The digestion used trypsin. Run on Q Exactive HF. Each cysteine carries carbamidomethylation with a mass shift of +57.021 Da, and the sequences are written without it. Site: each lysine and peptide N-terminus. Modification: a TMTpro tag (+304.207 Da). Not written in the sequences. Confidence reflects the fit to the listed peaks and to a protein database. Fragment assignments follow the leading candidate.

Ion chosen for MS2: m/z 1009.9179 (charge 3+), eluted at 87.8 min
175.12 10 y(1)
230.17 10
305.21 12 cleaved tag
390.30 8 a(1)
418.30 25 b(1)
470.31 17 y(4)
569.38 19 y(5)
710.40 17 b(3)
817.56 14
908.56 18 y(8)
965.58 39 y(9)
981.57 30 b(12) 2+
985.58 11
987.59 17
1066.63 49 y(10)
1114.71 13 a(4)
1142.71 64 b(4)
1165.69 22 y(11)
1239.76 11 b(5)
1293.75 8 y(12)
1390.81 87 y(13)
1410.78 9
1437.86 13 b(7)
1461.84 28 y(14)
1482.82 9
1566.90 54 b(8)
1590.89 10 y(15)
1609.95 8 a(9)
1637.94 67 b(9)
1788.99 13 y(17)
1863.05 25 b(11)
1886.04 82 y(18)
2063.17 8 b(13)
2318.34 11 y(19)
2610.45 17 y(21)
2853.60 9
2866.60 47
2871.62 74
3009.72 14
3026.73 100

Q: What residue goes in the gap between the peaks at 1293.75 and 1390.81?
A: The match is proline (P): gap 97.06, residue mass 97.05.

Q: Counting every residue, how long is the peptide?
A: Its length is 22 residues.

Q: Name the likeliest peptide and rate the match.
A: IYEKPPTEAPQVTGPIEVPVVR (very high)

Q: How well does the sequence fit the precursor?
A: +0.6 ppm, based on a calculated m/z of 1009.9173.